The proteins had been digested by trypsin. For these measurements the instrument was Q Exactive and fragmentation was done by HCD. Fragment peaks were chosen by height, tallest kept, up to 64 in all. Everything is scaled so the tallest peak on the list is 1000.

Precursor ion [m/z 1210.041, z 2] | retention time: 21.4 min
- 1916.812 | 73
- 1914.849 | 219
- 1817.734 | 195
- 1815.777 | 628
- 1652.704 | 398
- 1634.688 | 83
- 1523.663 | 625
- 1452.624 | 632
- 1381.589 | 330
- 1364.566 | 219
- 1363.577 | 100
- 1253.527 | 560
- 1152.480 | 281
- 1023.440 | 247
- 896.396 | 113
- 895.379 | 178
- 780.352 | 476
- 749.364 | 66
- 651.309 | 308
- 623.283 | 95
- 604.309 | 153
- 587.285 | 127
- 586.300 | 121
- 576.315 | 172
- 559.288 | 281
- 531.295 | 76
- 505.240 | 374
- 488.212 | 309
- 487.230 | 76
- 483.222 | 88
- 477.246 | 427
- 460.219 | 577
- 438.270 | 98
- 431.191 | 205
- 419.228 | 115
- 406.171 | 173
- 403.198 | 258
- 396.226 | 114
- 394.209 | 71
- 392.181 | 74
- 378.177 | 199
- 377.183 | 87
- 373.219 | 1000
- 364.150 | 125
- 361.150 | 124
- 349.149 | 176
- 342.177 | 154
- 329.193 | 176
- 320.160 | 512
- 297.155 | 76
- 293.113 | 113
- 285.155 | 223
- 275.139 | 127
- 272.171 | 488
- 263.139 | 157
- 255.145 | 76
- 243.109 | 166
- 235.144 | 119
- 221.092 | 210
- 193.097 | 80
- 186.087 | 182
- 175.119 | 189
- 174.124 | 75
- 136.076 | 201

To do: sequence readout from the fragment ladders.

Given a precursor m/z of 1210.041 and a charge of 2+, the neutral mass equals 2418.067 Da.

y-ion ladder, read starting at the C-terminus, from H2O plus a proton (19.018):
y1 175.119: +156.101 = R
y2 272.171: +97.052 = P
y3 373.219: +101.048 = T
y5 651.309: +278.090 = perhaps D + Y, or F + M, or M + M(+15.99) (order unknown)
y6 780.352: +129.043 = E
y7 895.379: +115.027 = D
y8 1023.440: +128.061 = Q
y9 1152.480: +129.040 = E
y10 1253.527: +101.047 = T
y11 1381.589: +128.062 = Q
y12 1452.624: +71.035 = A
y13 1523.663: +71.039 = A
y14 1652.704: +129.041 = E
y15 1815.777: +163.073 = Y
y16 1914.849: +99.072 = V
MH+ exceeds the last y ion by 504.23, corresponding to a gap (residues unknown)

From the N-terminus, the b series, with one proton (1.007) as its origin:
b? 285.155: +284.148 = perhaps Q + R (order unknown)
b? 342.177: +57.022 = G
b? 505.240: +163.063 = Y
b? 604.309: +99.069 = V

So far the sequence reads (284.148 Da)GYVYEAAQTEQDE(278.090 Da)TPR, with masses in place of the unread parts.

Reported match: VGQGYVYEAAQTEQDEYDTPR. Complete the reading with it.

VGQ weighs 284.148, for the gap of 284.148.
YD weighs 278.090, for the gap of 278.090.
Calculated mass 2418.061 Da; observed 2418.067 Da.

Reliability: very strong, 99%
Labelled peaks:
* 136.076 = immonium Y
* 175.119 = y1
* 186.087 = int. GQ
* 193.097 = int. GY-CO
* 221.092 = int. GY
* 235.144 = int. YV-CO
* 243.109 = int. GQG
* 255.145 = y2-NH3
* 263.139 = int. YV
* 272.171 = y2
* 285.155 = b3
* 293.113 = int. YE
* 320.160 = int. GYV
* 342.177 = b4
* 349.149 = int. QGY
* 364.150 = int. YEA
* 373.219 = y3
* 392.181 = int. VYE
* 406.171 = int. GQGY
* 477.246 = a5
* 483.222 = int. GYVY
* 487.230 = b5-H2O
* 488.212 = b5-NH3
* 505.240 = b5
* 576.315 = a6
* 586.300 = b6-H2O
* 587.285 = b6-NH3
* 604.309 = b6
* 651.309 = y5
* 749.364 = b7-H2O
* 780.352 = y6
* 895.379 = y7
* 1023.440 = y8
* 1152.480 = y9
* 1253.527 = y10
* 1363.577 = y11-H2O
* 1364.566 = y11-NH3
* 1381.589 = y11
* 1452.624 = y12
* 1523.663 = y13
* 1634.688 = y14-H2O
* 1652.704 = y14
* 1815.777 = y15
* 1914.849 = y16